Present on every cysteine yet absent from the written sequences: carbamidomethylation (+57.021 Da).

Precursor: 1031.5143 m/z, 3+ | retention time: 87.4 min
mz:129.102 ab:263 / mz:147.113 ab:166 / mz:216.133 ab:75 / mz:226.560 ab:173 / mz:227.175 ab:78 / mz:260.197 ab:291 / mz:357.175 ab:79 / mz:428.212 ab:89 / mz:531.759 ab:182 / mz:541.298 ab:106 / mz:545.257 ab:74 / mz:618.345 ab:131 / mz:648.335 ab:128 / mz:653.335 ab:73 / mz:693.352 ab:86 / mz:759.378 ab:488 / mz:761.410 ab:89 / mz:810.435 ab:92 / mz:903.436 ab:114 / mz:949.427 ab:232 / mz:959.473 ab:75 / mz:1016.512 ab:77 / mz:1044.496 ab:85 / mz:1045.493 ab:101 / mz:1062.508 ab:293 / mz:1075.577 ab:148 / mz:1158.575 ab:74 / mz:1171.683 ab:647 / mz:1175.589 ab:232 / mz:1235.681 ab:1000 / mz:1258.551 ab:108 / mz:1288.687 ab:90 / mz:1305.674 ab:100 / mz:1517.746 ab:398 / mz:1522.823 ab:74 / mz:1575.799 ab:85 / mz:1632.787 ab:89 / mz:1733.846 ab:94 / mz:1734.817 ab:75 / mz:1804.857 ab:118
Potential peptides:
#1 EASKEFEQILIATDPDTEGEKISWDLK, probability 0.99
PTMs: none
Calculated mass: 3091.5237 Da
Error: -0.9 ppm
Explained intensity: 56%
From protein: Reverse gyrase (rgy, H9UDK4)
Protein positions: 693-719
Organism: Fervidobacterium pennivorans
Residues the ladder does not order: E1-E5, F6-Q8, A12-T13, P15-D16, T17-E18, G19-I22, S23-D25
Peak assignments:
147.113 → y1
260.197 → y2
648.335 → y5
1075.577 → y9
1305.674 → y11
653.335 → y11^2
1517.746 → y13
759.378 → y13^2
1632.787 → y14
1804.857 → y16
959.473 → y17^2
545.257 → b5
949.427 → b8
1062.508 → b9
531.759 → b9^2
1175.589 → b10
1288.687 → b11
1575.799 → b14
129.102 → y1-H2O
1044.496 → b9-H2O
1045.493 → b9-NH3
1158.575 → b10-NH3
216.133 → int. SK
227.175 → int. IL
Probable second peptide in the scan: ENIALSTVPPVIAPLPEM[+15.9949]R, 2+, precursor 1032.06. Ions: b3 357.175, b4 428.212, b5 541.298, y11 1235.681, y14 1522.823

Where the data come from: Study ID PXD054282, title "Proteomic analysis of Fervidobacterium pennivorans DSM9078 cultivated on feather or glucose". The sample was taken from Fervidobacterium pennivorans DSM 9078. Experimental condition: strain: DSM 9078; genome: CP003260. enzyme=trypsin. Acquired on Orbitrap Exploris 480.